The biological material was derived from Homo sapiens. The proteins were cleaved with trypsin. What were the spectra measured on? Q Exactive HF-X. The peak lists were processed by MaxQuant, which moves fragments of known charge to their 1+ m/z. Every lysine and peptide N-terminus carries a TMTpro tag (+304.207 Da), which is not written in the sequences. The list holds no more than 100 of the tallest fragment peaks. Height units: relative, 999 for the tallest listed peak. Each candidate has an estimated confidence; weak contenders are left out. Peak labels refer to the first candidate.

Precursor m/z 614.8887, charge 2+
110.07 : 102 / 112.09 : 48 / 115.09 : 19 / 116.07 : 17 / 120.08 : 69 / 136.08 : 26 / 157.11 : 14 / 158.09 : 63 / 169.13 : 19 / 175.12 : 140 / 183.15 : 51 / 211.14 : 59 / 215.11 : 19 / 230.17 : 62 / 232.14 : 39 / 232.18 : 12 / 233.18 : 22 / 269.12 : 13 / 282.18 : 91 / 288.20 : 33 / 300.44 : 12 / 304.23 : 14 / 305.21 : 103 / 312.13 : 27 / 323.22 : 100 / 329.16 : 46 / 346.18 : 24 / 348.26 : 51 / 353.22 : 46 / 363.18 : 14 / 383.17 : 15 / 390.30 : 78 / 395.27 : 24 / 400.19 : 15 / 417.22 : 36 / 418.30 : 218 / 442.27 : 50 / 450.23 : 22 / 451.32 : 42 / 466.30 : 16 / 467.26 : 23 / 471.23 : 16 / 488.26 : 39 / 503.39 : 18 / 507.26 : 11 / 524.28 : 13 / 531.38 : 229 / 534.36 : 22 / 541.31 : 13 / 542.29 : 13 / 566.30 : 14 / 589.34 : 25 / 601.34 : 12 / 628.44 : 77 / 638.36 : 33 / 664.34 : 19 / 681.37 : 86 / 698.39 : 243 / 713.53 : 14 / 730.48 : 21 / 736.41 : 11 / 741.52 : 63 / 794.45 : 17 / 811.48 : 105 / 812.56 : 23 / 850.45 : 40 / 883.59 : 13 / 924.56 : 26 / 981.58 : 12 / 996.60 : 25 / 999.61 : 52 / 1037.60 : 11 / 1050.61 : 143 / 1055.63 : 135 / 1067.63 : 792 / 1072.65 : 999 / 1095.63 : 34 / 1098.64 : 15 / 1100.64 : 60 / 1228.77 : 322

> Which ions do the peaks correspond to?
175.12 = y1 +R, 232.14 = y2 +G, 346.18 = y3 +N, 417.22 = y4 +A, 488.26 = y5 +A, 601.34 = y6 +L, 698.39 = y7 +P, 811.48 = y8 +L, 418.30 = b1 +L, 531.38 = b2 +L, 628.44 = b3 +P, 741.52 = b4 +L, 812.56 = b5 +A, 883.59 = b6 +A, 157.11 = y1-H2O, 158.09 = y1-NH3, 215.11 = y2-NH3, 329.16 = y3-NH3, 400.19 = y4-NH3, 471.23 = y5-NH3, 681.37 = y7-NH3, 794.45 = y8-NH3, 390.30 = a1, 503.39 = a2, 713.53 = a4, 1228.77 = prec, 282.18 = int(PLA), 353.22 = int(PLAA), 395.27 = int(LPLA), 467.26 = int(PLAAN), 524.28 = int(PLAANG), 112.09 = immonium R-NH3, 305.21 = whole tag

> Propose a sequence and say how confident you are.
LLPLAANGR
Probability: 0.99
Other possibilities: none found

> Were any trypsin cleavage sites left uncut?
It has none.

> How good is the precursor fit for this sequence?
The mass error is +0.4 ppm, as the calculated m/z is 614.8885.